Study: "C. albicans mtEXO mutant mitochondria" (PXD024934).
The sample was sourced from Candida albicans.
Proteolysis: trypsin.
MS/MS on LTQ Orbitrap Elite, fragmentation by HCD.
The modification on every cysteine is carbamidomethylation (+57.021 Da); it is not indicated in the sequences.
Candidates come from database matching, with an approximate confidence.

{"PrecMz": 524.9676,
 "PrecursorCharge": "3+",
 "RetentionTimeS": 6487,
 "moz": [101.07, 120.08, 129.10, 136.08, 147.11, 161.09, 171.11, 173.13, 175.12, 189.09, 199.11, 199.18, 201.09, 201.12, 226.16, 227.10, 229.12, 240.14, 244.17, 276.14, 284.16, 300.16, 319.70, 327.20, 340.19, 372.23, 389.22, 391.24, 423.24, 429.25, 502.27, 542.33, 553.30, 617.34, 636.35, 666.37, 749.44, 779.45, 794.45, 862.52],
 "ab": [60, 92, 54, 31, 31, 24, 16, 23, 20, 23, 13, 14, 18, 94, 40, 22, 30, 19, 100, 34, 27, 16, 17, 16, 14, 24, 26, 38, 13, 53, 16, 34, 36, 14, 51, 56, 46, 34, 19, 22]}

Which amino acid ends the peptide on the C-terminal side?
It is lysine (K).

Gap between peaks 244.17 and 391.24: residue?
The difference is 147.07, which corresponds to phenylalanine (F), residue mass 147.07.

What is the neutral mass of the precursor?
Multiplying (m/z − 1.00728) by 3 gives a neutral mass of 1571.881 Da.

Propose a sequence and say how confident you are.
TPKPELQLFQFPK [99%]

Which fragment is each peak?
ion	m/z
imm. Q	101.07
imm. F	120.08
y1-H2O	129.10
y1	147.11
a2	171.11
b2	199.11
y2-H2O	226.16
y2	244.17
b3	327.20
PEL internal	340.19
QLF internal	389.22
y3	391.24
y4-NH3	502.27
b5	553.30
y6	779.45
b7	794.45
Likely interfering peptide: DLAEVTGAASLIGPGAK, charge 3, m/z 523.96; its peaks: b2 229.12, b3 300.16, y4 372.23, y5 429.25, y6 542.33